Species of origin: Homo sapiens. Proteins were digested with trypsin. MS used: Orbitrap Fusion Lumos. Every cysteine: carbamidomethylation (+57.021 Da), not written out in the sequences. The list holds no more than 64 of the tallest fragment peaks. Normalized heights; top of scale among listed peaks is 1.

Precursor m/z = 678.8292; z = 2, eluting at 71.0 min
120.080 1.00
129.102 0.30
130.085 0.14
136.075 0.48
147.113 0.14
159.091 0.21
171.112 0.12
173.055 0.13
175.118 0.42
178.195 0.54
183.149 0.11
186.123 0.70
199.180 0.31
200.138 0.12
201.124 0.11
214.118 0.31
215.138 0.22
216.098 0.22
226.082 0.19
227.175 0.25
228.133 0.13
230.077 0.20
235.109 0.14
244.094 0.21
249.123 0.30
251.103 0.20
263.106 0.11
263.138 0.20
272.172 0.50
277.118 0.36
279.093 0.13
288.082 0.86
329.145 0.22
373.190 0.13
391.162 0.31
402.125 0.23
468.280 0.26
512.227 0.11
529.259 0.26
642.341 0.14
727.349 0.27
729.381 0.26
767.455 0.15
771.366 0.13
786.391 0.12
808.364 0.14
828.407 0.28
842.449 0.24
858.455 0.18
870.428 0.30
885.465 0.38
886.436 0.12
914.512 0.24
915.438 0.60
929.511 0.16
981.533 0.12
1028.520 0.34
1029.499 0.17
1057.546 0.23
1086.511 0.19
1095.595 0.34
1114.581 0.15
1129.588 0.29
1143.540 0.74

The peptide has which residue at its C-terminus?
Arginine, R.

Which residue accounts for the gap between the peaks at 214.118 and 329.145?
The spacing of 115.027 matches aspartate (D), whose residue mass is 115.027.

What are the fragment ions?
y1+ 175.12, y5+ 727.35, y6+ 828.41, y7+ 915.44, y8+ 1028.52, y9+ 1143.54, b2+ 214.12, b3+ 329.15, b5+ 529.26, b5-NH3+ 512.23, a2+ 186.12, imm F 120.08, imm Y 136.08

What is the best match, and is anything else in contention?
NVDLSTFYQNR
Confidence: 99%

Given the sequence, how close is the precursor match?
The expected m/z is 678.8308, making the error -2.3 ppm.

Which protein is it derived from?
Mitochondrial import receptor subunit TOM70 (TOMM70, O94826), residues 149 to 159.